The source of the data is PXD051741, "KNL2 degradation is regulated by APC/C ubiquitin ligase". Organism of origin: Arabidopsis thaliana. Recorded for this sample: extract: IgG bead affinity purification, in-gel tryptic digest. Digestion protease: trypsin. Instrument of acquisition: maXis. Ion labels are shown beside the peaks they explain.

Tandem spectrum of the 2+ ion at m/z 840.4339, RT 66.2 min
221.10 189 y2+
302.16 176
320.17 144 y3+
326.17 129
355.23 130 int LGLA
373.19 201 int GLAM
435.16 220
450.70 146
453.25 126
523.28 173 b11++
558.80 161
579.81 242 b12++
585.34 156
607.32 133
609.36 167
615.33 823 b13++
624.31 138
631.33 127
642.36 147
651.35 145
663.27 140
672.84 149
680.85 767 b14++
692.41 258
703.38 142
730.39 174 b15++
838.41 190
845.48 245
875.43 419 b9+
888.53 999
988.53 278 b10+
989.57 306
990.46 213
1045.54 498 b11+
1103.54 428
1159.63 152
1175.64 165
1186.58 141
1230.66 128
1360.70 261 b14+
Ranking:
* GDIHQGPAVLGLAMVAM (tentative, 45%)
* GDIHQGPAVIGLAMVAM (tentative, 45%)
Precursor neutral mass: 1678.853 Da